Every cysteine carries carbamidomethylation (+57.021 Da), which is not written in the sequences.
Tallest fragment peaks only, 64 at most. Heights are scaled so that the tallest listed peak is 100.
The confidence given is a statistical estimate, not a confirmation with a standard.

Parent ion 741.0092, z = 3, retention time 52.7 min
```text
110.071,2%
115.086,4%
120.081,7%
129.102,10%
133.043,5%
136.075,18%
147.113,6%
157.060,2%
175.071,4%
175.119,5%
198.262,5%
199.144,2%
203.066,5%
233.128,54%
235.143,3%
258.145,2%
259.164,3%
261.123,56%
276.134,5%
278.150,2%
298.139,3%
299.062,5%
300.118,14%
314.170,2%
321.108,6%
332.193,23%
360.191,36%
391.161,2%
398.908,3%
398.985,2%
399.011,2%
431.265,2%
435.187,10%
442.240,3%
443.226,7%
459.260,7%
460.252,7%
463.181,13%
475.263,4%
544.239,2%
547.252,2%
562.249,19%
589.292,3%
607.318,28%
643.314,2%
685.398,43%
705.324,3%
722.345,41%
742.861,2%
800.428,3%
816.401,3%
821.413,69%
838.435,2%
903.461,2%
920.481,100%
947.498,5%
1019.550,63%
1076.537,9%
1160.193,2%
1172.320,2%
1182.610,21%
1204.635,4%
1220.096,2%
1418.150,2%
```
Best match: DSICNPESNKEFDPLSNVR (confidence 90%)
Modifications: only the fixed ones; Calculated mass: 2220.0117 Da; Precursor error: -2.7 ppm; Bonds covered: 9 of 18; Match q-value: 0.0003
Assigned peaks: 120.081 (imm. F), 133.043 (imm. C(cam)), 175.071 (a2), 175.119 (y1), 203.066 (b2), 298.139 (b3-H2O), 475.263 (y4), 685.398 (y6), 800.428 (y7), 816.401 (y14 2+), 947.498 (y8), 1076.537 (y9), 1204.635 (y10)
Likely co-fragmented peptide: SDPYVVVDFQGQK (2+, m/z 741.37): 147.113 (y1), 300.118 (b3), 332.193 (y3), 460.252 (y4), 463.181 (b4), 562.249 (b5), 607.318 (y5), 722.345 (y6), 821.413 (y7), 920.481 (y8), 1019.550 (y9), 1182.610 (y10)

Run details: The sample comes from Schistosoma mansoni. Experimental condition: material: esophageal fragment of adult worm; time: adult, 45 days after mouse infection. Proteins were subjected to digestion with trypsin. Mass spectrometer used: Q Exactive HF.